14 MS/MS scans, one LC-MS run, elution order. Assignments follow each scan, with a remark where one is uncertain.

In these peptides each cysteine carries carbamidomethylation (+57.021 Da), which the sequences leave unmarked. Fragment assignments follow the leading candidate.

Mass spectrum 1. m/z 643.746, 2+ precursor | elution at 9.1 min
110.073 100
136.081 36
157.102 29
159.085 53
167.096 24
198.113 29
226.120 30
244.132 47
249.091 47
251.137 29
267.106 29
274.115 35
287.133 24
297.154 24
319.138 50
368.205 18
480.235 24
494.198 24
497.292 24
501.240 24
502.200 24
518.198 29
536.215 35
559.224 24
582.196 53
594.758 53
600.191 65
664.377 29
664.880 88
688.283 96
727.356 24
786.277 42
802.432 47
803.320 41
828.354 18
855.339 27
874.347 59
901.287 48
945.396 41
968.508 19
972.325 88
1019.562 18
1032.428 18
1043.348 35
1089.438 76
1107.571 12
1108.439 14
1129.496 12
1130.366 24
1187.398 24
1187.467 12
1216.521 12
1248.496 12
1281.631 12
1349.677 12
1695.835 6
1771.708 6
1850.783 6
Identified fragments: 110.073 imm(H); 688.283 y5-H3PO4; 972.325 y7; 1089.438 y10-H3PO4; 600.191 y4; 874.347 y7-H3PO4; 594.758 precursor-H3PO4++; 319.138 y2; 901.287 y6; 244.132 b3; 803.320 y6-H3PO4; 945.396 y8-H3PO4; 1043.348 y8; 226.120 b3-H2O; 502.200 y4-H3PO4; 287.133 int. GSAA; 297.154 b4-H2O; 501.240 b6; 1187.398 y10; 1032.428 y9-H3PO4
Best hit: VGSAADWS(ph)NHY
Confidence: 99%
PTMs: phosphorylation on S8 | Monoisotopic mass: 1285.4765 Da | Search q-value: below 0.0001 | Stretches of unproven order: G2-S3, S8-N9, H10-Y11

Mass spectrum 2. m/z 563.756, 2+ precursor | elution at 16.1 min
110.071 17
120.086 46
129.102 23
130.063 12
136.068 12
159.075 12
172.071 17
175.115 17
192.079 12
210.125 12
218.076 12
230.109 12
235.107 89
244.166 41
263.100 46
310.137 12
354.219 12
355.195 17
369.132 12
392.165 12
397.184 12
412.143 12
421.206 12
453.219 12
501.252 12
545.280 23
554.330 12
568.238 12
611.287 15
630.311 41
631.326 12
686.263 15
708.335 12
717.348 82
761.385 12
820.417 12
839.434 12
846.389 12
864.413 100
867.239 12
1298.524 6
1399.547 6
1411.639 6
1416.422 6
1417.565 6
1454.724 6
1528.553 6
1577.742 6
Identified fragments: 864.413 y7; 235.107 a2; 717.348 y6; 263.100 b2; 244.166 y2; 630.311 y5; 129.102 y1-H2O; 355.195 y3-NH3; 392.165 b3-H2O
Best hit: DFFSEEQPK
Confidence: 99%
PTMs: none | Monoisotopic mass: 1125.4979 Da | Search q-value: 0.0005 | Stretches of unproven order: D1-F2, E5-Q7, P8-K9

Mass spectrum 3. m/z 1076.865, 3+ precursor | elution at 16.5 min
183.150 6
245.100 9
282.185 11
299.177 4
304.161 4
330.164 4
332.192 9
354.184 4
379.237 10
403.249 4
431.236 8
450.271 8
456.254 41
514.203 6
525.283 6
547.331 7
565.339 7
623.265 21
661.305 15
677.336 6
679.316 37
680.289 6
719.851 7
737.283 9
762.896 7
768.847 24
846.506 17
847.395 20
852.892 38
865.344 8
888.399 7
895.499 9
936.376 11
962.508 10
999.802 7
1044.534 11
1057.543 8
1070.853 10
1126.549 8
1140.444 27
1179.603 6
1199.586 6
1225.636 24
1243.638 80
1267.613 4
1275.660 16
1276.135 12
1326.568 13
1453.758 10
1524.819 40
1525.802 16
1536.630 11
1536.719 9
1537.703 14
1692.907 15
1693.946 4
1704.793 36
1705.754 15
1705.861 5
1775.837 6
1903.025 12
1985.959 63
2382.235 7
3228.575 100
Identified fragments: 3228.575 precursor; 1243.638 b12; 1985.959 y19; 456.254 y4; 1524.819 b15; 852.892 y16++; 679.316 b6; 1704.793 y16; 1140.444 y10; 1225.636 b12-H2O; 768.847 y14++; 623.265 y5; 847.395 b8; 1275.660 y25++; 661.305 b6-H2O; 1692.907 b17; 1326.568 y12; 1903.025 b19; 936.376 y8; 1070.853 precursor-H2O+++; 1453.758 b14; 737.283 y6; 1057.543 b10; 450.271 int. PLAPA; 1126.549 b11-H2O; 865.344 y7; 719.851 y14-H3PO4++; 2382.235 y23; 888.399 y17++; 525.283 y5-H3PO4; 1775.837 y17
Best hit: M(ox)TPSFVPAPISVPLAPAPISVGM(ox)AQNS(ph)PPSR
Confidence: 90%
PTMs: oxidation on M1, oxidation on M23 and phosphorylation on S27 | Monoisotopic mass: 3227.5760 Da | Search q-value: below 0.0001 | Stretches of unproven order: M1-V6, P7-A8, P9-I10, S11-V12, P13-L14, P16-A17, P18-I19, S20-V21, G22-M23, P28-R31

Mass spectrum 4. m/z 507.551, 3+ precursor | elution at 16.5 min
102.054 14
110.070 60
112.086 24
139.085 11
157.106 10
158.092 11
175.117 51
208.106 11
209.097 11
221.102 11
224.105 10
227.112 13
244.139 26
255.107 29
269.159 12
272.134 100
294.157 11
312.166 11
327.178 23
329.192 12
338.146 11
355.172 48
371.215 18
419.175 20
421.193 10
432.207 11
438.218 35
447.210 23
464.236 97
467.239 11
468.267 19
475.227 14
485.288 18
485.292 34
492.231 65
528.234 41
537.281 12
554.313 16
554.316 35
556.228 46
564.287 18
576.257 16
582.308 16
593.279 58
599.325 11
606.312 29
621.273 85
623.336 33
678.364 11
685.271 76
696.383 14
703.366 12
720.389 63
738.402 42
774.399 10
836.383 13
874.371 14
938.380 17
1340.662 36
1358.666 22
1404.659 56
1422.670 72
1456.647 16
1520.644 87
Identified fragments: 272.134 b2; 1520.644 precursor; 621.273 b5-CH4SO; 685.271 b5; 492.231 b4-CH4SO; 110.070 imm(H); 175.117 y1; 355.172 b3-CH4SO; 556.228 b4; 738.402 y7-H3PO4; 528.234 a4; 554.316 y5-H3PO4; 485.292 y4; 255.107 b2-NH3; 244.139 a2; 112.086 imm(R-NH3); 419.175 b3; 468.267 y4-NH3; 371.215 y3-NH3; 938.380 b8-H3PO4; 102.054 imm(E); 836.383 y7; 158.092 y1-NH3
Best hit: RDM(ox)HEPSS(ph)PGRR
Confidence: 85%
Other possibilities: RDM(ox)HEPS(ph)SPGRR, 10%
Positional isomers that this scan does not fully resolve.
PTMs: oxidation on M3 and phosphorylation on S8 | Monoisotopic mass: 1519.6351 Da | Stretches of unproven order: R1-D2, P6-S8, P9-R11

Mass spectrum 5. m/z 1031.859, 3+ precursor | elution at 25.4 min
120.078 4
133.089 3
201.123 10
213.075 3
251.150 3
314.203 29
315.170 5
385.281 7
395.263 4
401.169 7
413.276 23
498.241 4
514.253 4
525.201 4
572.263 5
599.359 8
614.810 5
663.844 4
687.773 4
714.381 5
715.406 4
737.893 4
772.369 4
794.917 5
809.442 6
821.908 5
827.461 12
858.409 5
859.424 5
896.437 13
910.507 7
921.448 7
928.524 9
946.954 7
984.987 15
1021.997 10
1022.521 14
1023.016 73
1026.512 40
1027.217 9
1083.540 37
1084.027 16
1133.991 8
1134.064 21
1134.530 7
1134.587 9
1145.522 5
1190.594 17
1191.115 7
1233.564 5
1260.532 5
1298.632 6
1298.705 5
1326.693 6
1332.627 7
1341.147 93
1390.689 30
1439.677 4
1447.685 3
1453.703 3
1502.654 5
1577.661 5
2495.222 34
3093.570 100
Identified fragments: 3093.570 precursor; 1341.147 y23++; 1026.512 y18++; 1083.540 y19++; 2495.222 y22; 1390.689 y24++; 314.203 b3; 413.276 b4; 1134.064 y20++; 1190.594 y21++; 827.461 b7; 201.123 b2; 928.524 b8; 599.359 b5; 910.507 b8-H2O; 921.448 y16++; 385.281 a4; 1332.627 y23-NH3++; 809.442 b7-H2O; 1298.632 y11; 714.381 b6; 821.908 y14++; 120.078 imm(F); 395.263 b4-H2O
Best hit: SLLVWDLTNPIQATQDTSSEYGVPFRR
Confidence: 90%
PTMs: none | Monoisotopic mass: 3092.5567 Da | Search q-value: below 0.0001 | Stretches of unproven order: S1-L2, P10-I11, Q12-A13, T14-D16, T17-R27

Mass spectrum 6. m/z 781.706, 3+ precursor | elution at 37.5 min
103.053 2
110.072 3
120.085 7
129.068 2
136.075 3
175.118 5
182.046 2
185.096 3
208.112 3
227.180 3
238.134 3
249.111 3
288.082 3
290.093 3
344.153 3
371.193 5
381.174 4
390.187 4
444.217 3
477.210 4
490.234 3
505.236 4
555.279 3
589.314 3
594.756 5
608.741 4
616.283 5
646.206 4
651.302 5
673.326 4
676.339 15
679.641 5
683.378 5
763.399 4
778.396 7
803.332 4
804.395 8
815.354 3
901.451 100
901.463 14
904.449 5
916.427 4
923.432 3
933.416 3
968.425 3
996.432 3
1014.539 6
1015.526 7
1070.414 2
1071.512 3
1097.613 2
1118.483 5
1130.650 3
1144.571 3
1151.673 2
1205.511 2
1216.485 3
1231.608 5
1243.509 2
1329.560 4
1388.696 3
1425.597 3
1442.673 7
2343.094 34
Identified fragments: 901.451 y9; 2343.094 precursor; 676.339 y7; 804.395 y8; 1442.673 b13; 1014.539 y10; 1231.608 b12-H3PO4; 175.118 y1; 608.741 b11++; 1329.560 b12; 589.314 y6; 444.217 y5-NH3; 933.416 b17-NH3++; 1216.485 b11
Best hit: LSKSDDS(ph)GAQFLIPQSQSGAAR
Confidence: 35%
Other possibilities: LSKS(ph)DDSGAQFLIPQSQSGAAR, 30%; LS(ph)KSDDSGAQFLIPQSQSGAAR, 25%
Positional isomers that this scan does not fully resolve.

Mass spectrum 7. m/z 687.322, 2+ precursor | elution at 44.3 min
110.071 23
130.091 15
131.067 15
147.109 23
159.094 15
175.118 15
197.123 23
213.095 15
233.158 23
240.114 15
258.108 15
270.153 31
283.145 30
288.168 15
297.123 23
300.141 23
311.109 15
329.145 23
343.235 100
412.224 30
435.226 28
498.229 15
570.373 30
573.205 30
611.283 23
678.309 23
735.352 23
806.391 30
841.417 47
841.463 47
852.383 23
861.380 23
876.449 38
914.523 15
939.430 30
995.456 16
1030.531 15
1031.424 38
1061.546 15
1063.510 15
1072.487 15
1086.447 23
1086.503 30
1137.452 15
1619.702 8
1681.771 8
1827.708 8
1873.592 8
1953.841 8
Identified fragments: 343.235 y3; 841.463 y9-H3PO4; 1031.424 b10; 570.373 y6; 939.430 y9; 1086.503 y10; 435.226 b4; 678.309 precursor-H2O++; 852.383 y8
Best hit: SSLFSS(ph)DGAVPVK
Confidence: 75%
Other possibilities: SSLFS(ph)SDGAVPVK, 15%
Positional isomers that this scan does not fully resolve.

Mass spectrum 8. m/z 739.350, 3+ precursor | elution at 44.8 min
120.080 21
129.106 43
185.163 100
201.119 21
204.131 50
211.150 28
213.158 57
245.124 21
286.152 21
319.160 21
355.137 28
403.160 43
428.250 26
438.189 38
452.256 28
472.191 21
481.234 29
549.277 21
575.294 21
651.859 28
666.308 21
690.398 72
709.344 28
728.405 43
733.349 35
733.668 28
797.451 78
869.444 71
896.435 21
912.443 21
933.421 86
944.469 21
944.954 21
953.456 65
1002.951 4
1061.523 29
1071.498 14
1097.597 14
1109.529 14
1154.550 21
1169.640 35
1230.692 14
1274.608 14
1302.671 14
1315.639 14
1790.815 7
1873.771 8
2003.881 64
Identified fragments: 185.163 a2; 933.421 y8; 953.456 y17-H3PO4++; 2003.881 y17; 213.158 b2; 204.131 y2; 733.349 precursor-H2O+++; 1061.523 y9; 709.344 y12++; 733.668 precursor-NH3+++; 896.435 y16-H3PO4++; 120.080 imm(F); 319.160 y3; 1302.671 y11
Best hit: LVNSS(ph)FADLQKPQM(ox)ELDGK
Confidence: 55%
Other possibilities: LVNS(ph)SFADLQKPQM(ox)ELDGK, 35%
Positional isomers that this scan does not fully resolve.

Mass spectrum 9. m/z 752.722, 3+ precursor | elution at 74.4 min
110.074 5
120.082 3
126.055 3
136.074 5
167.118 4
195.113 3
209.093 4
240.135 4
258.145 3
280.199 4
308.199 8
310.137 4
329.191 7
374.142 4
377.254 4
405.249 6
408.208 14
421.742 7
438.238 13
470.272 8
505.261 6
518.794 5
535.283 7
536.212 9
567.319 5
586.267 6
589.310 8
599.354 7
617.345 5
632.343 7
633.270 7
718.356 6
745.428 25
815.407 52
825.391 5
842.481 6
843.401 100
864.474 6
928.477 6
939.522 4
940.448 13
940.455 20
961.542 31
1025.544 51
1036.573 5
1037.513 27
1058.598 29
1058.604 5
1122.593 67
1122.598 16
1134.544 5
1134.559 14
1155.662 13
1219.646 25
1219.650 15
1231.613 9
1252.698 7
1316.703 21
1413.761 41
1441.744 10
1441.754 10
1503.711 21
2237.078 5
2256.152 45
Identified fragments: 843.401 b7; 815.407 y7; 1025.544 y9; 2256.152 precursor; 1413.761 y13; 961.542 y9-CH4SO; 1058.598 y10-CH4SO; 1037.513 b9; 745.428 b7-H3PO4; 1316.703 y12; 940.455 b8; 1122.598 y10; 1219.650 y11; 408.208 y7++; 1134.559 b10; 438.238 b4-H3PO4; 1441.754 b13; 536.212 b4; 1231.613 b11; 589.310 y5; 470.272 b9-H3PO4++; 308.199 int. PPL; 632.343 b6-H3PO4; 329.191 y3; 421.742 b8-H3PO4++; 599.354 int. PPLPPP; 1252.698 y12-CH4SO; 535.283 b5-H3PO4; 633.270 b5; 586.267 int. PT(ph)PPL; 405.249 int. PPLP; 718.356 y6; 842.481 b8-H3PO4; 518.794 b10-H3PO4++; 567.319 b11-H3PO4++; 825.391 b7-H2O; 939.522 b9-H3PO4; 167.118 int. PP-CO; 240.135 b2-H2O; 258.145 b2; 195.113 int. PP
Best hit: KEPT(ph)PPLPPPPPLPEM(ox)IPGR
Confidence: 99%
PTMs: phosphorylation on T4 and oxidation on M16 | Monoisotopic mass: 2255.1425 Da | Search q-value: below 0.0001 | Stretches of unproven order: K1-E2, P3-T4, P6-L7, P12-L13, M16-I17, P18-R20

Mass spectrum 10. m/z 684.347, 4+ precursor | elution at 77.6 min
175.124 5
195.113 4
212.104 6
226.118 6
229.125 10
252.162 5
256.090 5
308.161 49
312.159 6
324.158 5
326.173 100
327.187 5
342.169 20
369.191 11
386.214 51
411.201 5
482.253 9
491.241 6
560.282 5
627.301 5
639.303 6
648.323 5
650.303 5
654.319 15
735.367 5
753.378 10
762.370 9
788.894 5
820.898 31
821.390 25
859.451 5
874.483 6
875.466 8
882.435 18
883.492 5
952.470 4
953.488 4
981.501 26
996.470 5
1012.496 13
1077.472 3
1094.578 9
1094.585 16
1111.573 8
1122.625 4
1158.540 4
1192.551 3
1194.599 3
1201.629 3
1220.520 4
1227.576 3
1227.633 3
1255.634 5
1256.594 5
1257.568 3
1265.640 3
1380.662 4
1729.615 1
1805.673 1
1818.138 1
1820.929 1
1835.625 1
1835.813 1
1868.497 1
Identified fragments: 386.214 y3; 820.898 y14++; 981.501 b9; 882.435 b8; 1094.585 b10; 654.319 b6; 1012.496 y8; 369.191 y3-NH3; 753.378 b7; 482.253 b9-H2O++; 1111.573 y9; 226.118 b2-H2O; 735.367 b7-H2O; 324.158 b3-NH3; 648.323 y5; 788.894 y14-CH4SO++; 411.201 int. PNAQ; 1380.662 y12-CH4SO; 1194.599 y10-CH4SO; 1265.640 y11-CH4SO
Best hit: DKPNAQVEVIPVDAM(ox)VHLNFDPNR
Confidence: 90%
PTMs: oxidation on M15 | Monoisotopic mass: 2733.3544 Da | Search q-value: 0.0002 | Stretches of unproven order: D1-Q6, P11-M15, H17-N19, F20-D21, P22-R24

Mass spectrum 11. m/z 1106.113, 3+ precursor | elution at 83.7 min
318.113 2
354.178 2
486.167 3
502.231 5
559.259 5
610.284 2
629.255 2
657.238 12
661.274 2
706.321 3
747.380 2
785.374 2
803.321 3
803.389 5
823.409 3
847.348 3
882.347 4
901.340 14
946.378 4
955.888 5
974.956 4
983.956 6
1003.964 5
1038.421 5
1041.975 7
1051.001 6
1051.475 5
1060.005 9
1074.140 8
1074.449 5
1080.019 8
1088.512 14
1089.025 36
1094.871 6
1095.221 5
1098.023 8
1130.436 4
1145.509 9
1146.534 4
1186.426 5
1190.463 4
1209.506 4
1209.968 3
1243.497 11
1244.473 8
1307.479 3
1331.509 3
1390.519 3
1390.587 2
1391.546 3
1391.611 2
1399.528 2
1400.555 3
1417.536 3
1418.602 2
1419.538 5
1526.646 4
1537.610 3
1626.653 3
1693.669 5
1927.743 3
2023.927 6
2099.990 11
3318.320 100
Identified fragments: 901.340 y9; 657.238 y7; 1243.497 y14; 1145.509 y14-H3PO4; 502.231 y6-H3PO4; 559.259 y7-H3PO4; 803.389 y9-H3PO4; 1526.646 y17-H3PO4; 1537.610 y16; 706.321 y8-H3PO4; 1417.536 b14; 486.167 y4; 1390.519 y15; 318.113 b3; 1399.528 b14-H2O
Best hit: EGMGGGGM(ox)HDPFDIFQSFFGGGGNPFGGGGSS(ph)R
Confidence: 40%
Other possibilities: EGMGGGGM(ox)HDPFDIFQSFFGGGGNPFGGGGS(ph)SR, 40%; EGM(ox)GGGGMHDPFDIFQSFFGGGGNPFGGGGS(ph)SR, 10%
Positional isomers that this scan does not fully resolve.

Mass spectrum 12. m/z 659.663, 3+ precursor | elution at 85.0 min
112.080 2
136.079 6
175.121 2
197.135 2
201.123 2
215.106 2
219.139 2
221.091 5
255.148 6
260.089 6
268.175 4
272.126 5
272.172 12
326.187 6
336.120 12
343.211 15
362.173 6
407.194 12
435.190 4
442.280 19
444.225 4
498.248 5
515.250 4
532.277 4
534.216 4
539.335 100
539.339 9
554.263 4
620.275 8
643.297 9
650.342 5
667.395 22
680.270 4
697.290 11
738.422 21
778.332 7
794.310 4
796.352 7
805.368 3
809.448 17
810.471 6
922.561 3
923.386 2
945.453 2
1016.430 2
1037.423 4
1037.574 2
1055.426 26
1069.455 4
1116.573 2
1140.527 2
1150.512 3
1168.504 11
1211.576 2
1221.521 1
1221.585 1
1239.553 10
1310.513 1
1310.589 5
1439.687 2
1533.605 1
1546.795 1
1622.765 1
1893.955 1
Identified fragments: 539.335 y5; 1055.426 b10; 667.395 y6; 738.422 y7; 442.280 y4; 809.448 y8; 343.211 y3; 272.172 y2; 336.120 b3; 407.194 a4; 1168.504 b11; 697.290 b6; 1239.553 b12; 796.352 b7; 778.332 b7-H2O; 255.148 y2-NH3; 260.089 int. SGD; 326.187 y3-NH3; 362.173 int. DVF; 221.091 b2; 272.126 int. GDV; 1310.589 b13; 435.190 b4; 1037.423 b10-H2O; 1150.512 b11-H2O; 922.561 y9; 175.121 y1; 1037.574 y10; 1140.527 a11; 1221.521 b12-H2O
Best hit: YGDVFDVSGDLAAQPVAPR
Confidence: 99%
PTMs: none | Monoisotopic mass: 1975.9640 Da | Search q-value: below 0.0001 | Stretches of unproven order: Y1-G2, F5-D6, S8-G9

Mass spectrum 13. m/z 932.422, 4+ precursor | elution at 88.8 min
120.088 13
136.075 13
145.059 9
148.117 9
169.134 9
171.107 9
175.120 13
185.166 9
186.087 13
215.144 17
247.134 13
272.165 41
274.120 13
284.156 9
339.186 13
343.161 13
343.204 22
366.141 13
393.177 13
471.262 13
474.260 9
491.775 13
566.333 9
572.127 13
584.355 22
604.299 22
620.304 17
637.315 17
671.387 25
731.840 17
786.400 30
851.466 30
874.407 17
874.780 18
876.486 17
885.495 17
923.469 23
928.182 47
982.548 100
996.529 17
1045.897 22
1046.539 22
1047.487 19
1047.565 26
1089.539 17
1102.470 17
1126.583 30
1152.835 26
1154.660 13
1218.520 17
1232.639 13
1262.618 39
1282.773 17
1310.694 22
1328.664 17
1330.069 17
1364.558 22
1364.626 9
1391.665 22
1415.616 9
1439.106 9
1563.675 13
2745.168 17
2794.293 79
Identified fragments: 982.548 y9; 928.182 precursor-NH3++++; 1126.583 y11; 786.400 y7; 671.387 y6; 343.204 y3; 584.355 y5; 1364.558 b25-NH3++; 2745.168 b25; 885.495 y8; 1102.470 b20++; 1218.520 b22-H2O++; 136.075 imm(Y); 175.120 y1; 471.262 y4; 491.775 y9++; 1563.675 b14-H3PO4
Best hit: S(ph)AFGSDQYLNHHHSVSDGALSYFGSPVDSLQAPR
Confidence: 35%
Other possibilities: SAFGS(ph)DQYLNHHHSVSDGALSYFGSPVDSLQAPR, 20%; SAFGSDQYLNHHHSVS(ph)DGALSYFGSPVDSLQAPR, 10%; SAFGSDQYLNHHHS(ph)VSDGALSYFGSPVDSLQAPR, 10%; other, 25%
Positional isomers that this scan does not fully resolve.

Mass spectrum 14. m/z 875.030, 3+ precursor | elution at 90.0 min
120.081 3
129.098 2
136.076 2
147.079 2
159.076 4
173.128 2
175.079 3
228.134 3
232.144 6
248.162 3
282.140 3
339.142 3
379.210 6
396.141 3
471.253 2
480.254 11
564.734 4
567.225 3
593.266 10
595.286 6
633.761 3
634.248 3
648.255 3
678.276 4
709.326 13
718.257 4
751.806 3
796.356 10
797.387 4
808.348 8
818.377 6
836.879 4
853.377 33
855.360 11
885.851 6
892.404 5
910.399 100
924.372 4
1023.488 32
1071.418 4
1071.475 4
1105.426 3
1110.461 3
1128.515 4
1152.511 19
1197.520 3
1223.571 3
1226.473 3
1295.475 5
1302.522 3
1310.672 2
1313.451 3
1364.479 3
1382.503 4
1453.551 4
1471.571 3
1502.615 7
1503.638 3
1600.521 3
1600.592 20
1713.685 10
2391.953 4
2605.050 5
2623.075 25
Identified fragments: 910.399 y9; 853.377 y8; 1023.488 y10; 2623.075 precursor; 1600.592 b14; 1152.511 y11; 709.326 y6; 480.254 y4; 855.360 b7; 796.356 y7; 593.266 b5; 1713.685 b15; 808.348 b15-H3PO4++; 1502.615 b14-H3PO4; 379.210 y3; 885.851 b16++; 232.144 y2; 595.286 y5; 892.404 y9-H2O; 1295.475 b11-H2O; 924.372 b8-H3PO4; 836.879 b16-H3PO4++; 159.076 int. SA; 564.734 b10-H3PO4++; 1382.503 b12-H2O; 1453.551 b13-H2O; 2391.953 b22; 120.081 imm(F); 751.806 b14-H3PO4++; 1223.571 y12; 1471.571 b13; 228.134 int. LGG; 1226.473 b10; 1302.522 b12-H3PO4
Best hit: DSFSRFDS(ph)FGSSAELGGSNDTFGR
Confidence: 95%
PTMs: phosphorylation on S8 | Monoisotopic mass: 2622.0660 Da | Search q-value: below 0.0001 | Stretches of unproven order: D1-R5, F6-D7, S8-G10, G23-R24

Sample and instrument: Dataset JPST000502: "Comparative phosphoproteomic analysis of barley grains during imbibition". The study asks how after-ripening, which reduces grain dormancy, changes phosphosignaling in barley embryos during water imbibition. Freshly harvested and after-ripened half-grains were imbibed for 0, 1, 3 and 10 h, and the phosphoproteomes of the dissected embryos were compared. Sample conditions: organism: Hordeum vulgare; strain: Golden Promise; material: embryo; extract: phosphopeptide enrichment (HAMMOC, titania). Peptides were generated by digestion with trypsin. What were the spectra measured on? TripleTOF 5600.